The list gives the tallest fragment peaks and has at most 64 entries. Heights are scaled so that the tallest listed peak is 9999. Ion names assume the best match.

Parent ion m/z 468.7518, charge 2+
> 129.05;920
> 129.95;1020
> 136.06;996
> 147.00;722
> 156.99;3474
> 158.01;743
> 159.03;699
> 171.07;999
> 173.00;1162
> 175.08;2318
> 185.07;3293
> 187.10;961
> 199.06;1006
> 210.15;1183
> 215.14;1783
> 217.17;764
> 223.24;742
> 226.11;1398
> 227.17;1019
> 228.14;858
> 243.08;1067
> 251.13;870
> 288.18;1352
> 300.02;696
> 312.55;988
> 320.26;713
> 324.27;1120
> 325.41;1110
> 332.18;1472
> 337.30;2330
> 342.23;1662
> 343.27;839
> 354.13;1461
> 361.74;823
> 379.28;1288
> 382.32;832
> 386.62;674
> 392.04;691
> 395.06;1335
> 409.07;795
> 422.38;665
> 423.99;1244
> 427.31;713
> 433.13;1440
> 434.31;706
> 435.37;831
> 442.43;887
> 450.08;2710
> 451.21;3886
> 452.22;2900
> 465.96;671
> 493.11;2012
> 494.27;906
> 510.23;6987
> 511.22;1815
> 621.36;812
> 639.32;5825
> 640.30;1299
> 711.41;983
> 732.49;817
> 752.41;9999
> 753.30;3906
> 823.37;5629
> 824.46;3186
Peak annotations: a2 or y1-H2O (156.99) | y1 (175.08) | b2 (185.07) | y5++ (320.26) | y3 (379.28) | b4 (427.31) | y4 (510.23) | y4 isotope (511.22) | y5 (639.32) | y5 isotope (640.30) | y6 (752.41) | y6 isotope (753.30) | y7 (823.37) | y7 isotope (824.46)
Putative peptide: LALEMGFR [confident]
Formula: C42H69N11O11S | Calculated monoisotopic mass: 935.4899 Da | Matched intensity: 46% | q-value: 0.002 | Residues whose order the peaks leave open: G6-F7

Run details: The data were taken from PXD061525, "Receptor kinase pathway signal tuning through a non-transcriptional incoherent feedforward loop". Sample from Arabidopsis thaliana. Conditions of this sample: treatment: CLE45 peptide; material: roots; dose: 20 nM; time: 3 h treatment; extract: anti-GFP immunoprecipitate, gel lane 15-250 kDa. The enzyme used for digestion was trypsin. The peptides were measured on Orbitrap Fusion. Fragment masses are of low resolution, good to about 0.5 m/z.